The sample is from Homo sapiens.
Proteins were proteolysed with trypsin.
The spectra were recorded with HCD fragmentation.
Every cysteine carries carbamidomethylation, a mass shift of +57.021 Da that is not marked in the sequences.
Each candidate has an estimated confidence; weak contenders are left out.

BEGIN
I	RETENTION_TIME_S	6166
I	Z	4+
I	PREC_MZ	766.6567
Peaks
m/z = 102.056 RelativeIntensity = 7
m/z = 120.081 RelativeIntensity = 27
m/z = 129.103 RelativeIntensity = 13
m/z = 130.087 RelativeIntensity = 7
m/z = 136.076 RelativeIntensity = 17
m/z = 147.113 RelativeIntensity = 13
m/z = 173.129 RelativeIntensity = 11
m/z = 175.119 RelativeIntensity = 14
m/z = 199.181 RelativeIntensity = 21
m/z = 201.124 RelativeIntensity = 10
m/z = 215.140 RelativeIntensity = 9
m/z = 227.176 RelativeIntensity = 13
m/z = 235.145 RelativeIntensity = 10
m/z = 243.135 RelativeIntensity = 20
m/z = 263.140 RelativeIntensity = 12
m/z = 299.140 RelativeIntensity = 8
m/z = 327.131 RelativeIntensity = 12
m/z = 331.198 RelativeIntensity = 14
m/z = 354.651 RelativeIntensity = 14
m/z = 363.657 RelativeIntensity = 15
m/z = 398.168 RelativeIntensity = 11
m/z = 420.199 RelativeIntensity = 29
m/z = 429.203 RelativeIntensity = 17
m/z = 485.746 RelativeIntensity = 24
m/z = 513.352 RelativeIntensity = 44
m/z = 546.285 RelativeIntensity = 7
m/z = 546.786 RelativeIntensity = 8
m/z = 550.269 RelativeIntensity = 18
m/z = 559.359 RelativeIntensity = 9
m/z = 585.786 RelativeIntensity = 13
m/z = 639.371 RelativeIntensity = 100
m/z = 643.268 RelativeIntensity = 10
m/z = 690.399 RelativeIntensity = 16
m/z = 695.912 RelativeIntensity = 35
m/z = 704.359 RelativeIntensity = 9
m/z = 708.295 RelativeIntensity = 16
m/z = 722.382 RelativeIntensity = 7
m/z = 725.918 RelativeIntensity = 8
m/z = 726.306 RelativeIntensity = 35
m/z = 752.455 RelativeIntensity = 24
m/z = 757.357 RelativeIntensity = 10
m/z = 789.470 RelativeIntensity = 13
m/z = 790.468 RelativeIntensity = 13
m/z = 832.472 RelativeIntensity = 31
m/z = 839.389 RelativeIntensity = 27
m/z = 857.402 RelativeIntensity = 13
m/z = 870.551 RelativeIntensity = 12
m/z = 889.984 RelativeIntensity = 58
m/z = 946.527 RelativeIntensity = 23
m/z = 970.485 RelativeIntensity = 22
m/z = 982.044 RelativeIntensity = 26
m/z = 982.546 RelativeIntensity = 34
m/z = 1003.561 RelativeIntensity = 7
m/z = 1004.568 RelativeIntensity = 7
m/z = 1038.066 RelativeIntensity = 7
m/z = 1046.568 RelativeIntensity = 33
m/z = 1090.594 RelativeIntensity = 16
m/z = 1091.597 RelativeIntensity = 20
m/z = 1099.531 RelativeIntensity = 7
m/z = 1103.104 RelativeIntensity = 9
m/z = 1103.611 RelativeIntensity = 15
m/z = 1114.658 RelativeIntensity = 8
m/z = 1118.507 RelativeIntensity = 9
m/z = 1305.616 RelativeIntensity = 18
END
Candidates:
1) [Acetyl]-DGNASGTTLLEALDCILPPTRPTDKPLR | good
PTMs: acetylation on the N-terminus; Chemical formula: C131H219N37O45S; Theoretical neutral mass: 3062.5706 Da; Mass error: +8.8 ppm; Share of listed intensity explained: 40%; Measured neutral mass: 3062.598 Da; Stretches of unproven order: D1-L9, P18-D24, K25-L27
Explained peaks: y11 2+ = 639.371, y15 2+ = 889.984, y4 = 513.352, y12 2+ = 695.912, y17 2+ isotope = 982.546, y18 2+ = 1046.568, y14 2+ = 832.472, y17 2+ = 982.044, y13 2+ = 752.455, y16 2+ = 946.527, y19 2+ isotope = 1103.611, y1 = 175.119, y19 2+ = 1103.104, E immonium = 102.056